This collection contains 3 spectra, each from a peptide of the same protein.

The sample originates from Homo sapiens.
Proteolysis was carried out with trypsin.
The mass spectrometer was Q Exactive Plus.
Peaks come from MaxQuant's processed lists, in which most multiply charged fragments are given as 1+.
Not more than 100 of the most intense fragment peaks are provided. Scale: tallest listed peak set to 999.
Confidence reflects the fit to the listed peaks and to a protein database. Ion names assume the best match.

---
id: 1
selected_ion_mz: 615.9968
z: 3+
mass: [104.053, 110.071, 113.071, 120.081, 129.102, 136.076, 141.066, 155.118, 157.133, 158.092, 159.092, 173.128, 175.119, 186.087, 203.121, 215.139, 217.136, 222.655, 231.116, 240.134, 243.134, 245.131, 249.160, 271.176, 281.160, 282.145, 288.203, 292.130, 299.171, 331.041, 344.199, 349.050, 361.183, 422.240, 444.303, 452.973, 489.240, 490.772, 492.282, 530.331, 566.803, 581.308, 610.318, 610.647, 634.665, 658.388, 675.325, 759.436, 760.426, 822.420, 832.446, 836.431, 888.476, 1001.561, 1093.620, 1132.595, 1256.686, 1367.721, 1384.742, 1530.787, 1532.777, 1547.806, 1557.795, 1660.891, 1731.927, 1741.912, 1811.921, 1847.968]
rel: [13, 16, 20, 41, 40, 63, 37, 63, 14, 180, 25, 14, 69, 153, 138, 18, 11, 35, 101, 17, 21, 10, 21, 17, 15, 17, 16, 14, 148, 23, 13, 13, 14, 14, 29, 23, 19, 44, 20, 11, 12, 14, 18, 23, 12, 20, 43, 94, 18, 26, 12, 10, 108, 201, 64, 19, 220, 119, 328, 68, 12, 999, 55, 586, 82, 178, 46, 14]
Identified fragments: 175.119 [y_1], 444.303 [y_3], 222.655 [y_3++], 422.240 [y_7++], 490.772 [y_8++], 1093.620 [y_9], 1256.686 [y_10], 1384.742 [y_11], 1547.806 [y_12], 1660.891 [y_13], 1731.927 [y_14], 186.087 [b_2], 299.171 [b_3], 836.431 [b_14++], 1367.721 [y_11-NH3], 1530.787 [y_12-NH3], 281.160 [b_3-H2O], 282.145 [b_3-NH3], 158.092 [a_2], 271.176 [a_3], 610.318 [precursor-NH3+++], 292.130 [internal YQ], 110.071 [Imm-H], 136.076 [Imm-Y], 610.647 [precursor-NH3+++ isotope]
Peptide candidates:
1. NALYQYLHNGLDLRR: 98%

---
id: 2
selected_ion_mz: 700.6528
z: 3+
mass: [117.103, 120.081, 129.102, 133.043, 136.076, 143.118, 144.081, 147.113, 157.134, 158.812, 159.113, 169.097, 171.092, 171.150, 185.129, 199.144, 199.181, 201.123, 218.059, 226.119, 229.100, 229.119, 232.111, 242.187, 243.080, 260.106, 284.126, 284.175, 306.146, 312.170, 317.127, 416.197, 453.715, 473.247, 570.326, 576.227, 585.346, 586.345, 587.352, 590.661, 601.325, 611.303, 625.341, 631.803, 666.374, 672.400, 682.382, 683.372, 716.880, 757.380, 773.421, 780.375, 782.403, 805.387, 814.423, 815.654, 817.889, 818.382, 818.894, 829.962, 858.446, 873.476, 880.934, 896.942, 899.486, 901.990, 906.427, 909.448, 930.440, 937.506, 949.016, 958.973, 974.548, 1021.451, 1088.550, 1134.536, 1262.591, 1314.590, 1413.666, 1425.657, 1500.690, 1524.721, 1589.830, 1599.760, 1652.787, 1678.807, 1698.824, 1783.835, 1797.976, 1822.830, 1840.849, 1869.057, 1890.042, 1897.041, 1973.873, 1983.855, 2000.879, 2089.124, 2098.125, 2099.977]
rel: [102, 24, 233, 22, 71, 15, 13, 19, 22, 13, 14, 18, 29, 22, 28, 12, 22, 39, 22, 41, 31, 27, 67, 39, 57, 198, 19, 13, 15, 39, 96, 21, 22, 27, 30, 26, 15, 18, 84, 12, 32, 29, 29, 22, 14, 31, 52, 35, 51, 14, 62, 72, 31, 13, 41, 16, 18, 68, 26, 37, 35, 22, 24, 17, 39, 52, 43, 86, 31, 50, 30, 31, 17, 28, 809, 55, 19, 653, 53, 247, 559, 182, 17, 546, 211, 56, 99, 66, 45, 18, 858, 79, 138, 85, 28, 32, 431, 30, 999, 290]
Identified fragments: 611.303 [y_4], 906.427 [y_7], 453.715 [y_7++], 1021.451 [y_8], 1134.536 [y_9], 1262.591 [y_10], 631.803 [y_10++], 1425.657 [y_11], 1524.721 [y_12], 1652.787 [y_13], 1783.835 [y_14], 1840.849 [y_15], 2000.879 [y_16], 260.106 [b_2], 317.127 [b_3], 576.227 [b_5], 817.889 [y_13-H2O++], 818.382 [y_13-NH3++], 1822.830 [y_15-H2O], 1983.855 [y_16-NH3], 232.111 [a_2], 416.197 [internal GMQV], 133.043 [Imm-C(cam)], 136.076 [Imm-Y]
Peptide candidates:
1. VC[Carbamidomethyl]GMQVYQLDTGHYLC[Carbamidomethyl]R: 99%

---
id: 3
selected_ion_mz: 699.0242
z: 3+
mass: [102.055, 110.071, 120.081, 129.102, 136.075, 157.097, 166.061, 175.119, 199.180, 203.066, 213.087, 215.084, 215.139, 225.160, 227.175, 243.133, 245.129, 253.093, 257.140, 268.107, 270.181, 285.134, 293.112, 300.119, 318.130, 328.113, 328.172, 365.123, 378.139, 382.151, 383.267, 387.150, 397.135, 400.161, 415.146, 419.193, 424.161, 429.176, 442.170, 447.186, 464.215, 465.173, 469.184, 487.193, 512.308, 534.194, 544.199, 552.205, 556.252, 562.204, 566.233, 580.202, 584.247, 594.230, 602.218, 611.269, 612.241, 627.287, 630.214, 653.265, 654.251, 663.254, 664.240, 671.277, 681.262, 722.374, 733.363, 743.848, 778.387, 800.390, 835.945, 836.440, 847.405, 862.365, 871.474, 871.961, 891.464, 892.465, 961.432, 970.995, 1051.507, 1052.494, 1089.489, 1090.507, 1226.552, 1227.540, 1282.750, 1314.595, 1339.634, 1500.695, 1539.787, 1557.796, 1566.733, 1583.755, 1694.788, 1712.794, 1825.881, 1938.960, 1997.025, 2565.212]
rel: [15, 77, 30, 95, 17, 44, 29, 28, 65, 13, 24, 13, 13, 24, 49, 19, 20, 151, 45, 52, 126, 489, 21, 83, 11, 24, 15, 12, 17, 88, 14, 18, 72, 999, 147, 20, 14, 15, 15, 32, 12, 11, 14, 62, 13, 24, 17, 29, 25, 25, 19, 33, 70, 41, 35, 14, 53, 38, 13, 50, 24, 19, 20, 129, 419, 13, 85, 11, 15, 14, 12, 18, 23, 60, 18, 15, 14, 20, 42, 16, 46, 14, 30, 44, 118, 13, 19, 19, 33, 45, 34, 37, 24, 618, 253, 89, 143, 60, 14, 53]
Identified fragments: 175.119 [y_1], 611.269 [y_5], 862.365 [y_8], 961.432 [y_9], 1089.489 [y_10], 1226.552 [y_11], 1339.634 [y_12], 743.848 [y_13++], 1583.755 [y_14], 1712.794 [y_15], 1825.881 [y_16], 1938.960 [y_17], 157.097 [b_2], 270.181 [b_3], 383.267 [b_4], 512.308 [b_5], 1566.733 [y_14-NH3], 1694.788 [y_15-H2O], 129.102 [a_2], 102.055 [Imm-E], 110.071 [Imm-H], 120.081 [Imm-F]
Peptide candidates:
1. GVLLEPFIHQVGGHSSMMR: 99%

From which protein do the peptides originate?
Inositol hexakisphosphate kinase 1 (IP6K1, Q92551).

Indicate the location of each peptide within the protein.
GVLLEPFIHQVGGHSSMMR (23-41), VCGMQVYQLDTGHYLCR (260-276), NALYQYLHNGLDLRR (291-305).

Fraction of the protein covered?
Sequence coverage is 12% (51 of 441 residues).